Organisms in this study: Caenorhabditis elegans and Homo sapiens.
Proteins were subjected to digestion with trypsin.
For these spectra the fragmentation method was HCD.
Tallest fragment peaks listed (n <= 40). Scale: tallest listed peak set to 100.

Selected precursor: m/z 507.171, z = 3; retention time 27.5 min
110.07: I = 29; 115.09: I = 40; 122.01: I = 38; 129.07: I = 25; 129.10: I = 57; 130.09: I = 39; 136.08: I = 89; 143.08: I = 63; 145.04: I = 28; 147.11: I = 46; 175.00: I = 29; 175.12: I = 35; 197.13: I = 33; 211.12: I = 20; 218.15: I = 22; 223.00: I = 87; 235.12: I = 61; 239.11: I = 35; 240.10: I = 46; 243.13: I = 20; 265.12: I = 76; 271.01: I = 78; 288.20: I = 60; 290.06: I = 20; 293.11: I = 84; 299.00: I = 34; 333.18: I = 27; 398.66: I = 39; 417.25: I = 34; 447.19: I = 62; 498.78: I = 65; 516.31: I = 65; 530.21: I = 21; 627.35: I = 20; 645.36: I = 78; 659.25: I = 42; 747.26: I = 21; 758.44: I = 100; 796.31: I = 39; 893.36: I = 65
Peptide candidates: {"C(mmts)C(mmts)AAADPHEC(mmts)YAK": "99%"}
Modifications: methylthio (MMTS) blocking on C1, methylthio (MMTS) blocking on C2 and methylthio (MMTS) blocking on C10 | Elemental formula: C59H90N16O19S6 | Calculated monoisotopic mass: 1518.4892 Da | Share of listed intensity explained: 38% | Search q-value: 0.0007 | Protein: Albumin (ALB, P02768) | Protein's organism: Homo sapiens
Annotated peaks: {"y1": 147.11, "y2": 218.15, "y4": 530.21, "y5": 659.25, "y6": 796.31, "y6 2+": 398.66, "y7": 893.36, "y7 2+": 447.19, "b2": 299.00, "y1-H2O": 129.10, "y1-NH3": 130.09, "a1": 122.01, "a2": 271.01, "int. PHEC(mmts)YA": 747.26, "imm. H": 110.07, "imm. Y": 136.08}